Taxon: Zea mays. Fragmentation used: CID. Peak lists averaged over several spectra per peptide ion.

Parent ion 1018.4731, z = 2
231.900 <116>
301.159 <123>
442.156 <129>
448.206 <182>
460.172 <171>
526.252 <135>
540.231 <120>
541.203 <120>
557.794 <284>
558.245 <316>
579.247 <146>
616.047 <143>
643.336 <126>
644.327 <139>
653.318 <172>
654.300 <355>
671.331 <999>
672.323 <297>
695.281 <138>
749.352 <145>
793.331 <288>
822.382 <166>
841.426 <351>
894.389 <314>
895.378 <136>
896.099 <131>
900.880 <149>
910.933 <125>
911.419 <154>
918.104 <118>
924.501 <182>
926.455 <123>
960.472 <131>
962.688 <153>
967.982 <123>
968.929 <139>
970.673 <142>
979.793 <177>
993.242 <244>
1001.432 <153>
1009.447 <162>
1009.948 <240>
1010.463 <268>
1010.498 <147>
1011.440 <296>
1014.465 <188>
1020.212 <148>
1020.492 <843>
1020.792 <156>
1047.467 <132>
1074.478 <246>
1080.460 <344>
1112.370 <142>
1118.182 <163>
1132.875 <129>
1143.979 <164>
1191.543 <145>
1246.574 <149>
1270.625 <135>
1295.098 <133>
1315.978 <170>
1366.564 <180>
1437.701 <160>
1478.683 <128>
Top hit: NTGADVIGLDWTVDMTDGR
Est. probability: 99%
PTMs: none; Formula: C85H134N24O32S; Order taken from the database: N1-T2, G3-V6, G8-L9, V13-D14, T16-R19
Matched peaks: 448.206 is y4, 579.247 is y5, 793.331 is y7, 894.389 is y8, 1080.460 is y9, 1478.683 is y13, 910.933 is y17^2, 558.245 is b6, 671.331 is b7, 841.426 is b9, 442.156 is b5-NH3, 540.231 is b6-H2O, 541.203 is b6-NH3, 653.318 is b7-H2O, 654.300 is b7-NH3, 643.336 is a7, 1009.447 is p-H2O^2, 1009.948 is p-NH3^2, 672.323 is b7 M+1, 895.378 is y8 M+1, 1010.463 is p-NH3^2 M+1